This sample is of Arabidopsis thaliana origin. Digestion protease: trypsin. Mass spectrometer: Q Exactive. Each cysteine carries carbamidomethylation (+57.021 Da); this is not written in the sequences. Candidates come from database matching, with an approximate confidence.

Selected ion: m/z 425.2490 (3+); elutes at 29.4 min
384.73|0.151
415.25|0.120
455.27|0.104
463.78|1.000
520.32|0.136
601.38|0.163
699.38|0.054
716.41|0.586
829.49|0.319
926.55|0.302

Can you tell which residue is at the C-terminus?
It is arginine (R).

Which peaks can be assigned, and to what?
463.78 -> y8²⁺ | 716.41 -> y6 | 829.49 -> y7 | 926.55 -> y8 | 601.38 -> y5 | 520.32 -> y9²⁺ | 415.25 -> y7²⁺ | 455.27 -> y8-NH3²⁺ | 699.38 -> y6-NH3

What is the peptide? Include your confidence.
YALPIDNKAIR
Posterior probability: 99%

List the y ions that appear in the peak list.
y5, y6, y7, y8 and y9.

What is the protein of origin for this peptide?
Peptidyl-prolyl cis-trans isomerase CYP38, chloroplastic (CYP38, Q9SSA5), residues 109 to 119 (not unique: other genes encoding it, 1).

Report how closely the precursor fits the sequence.
Error in ppm: +4.8 (calculated m/z 425.2470).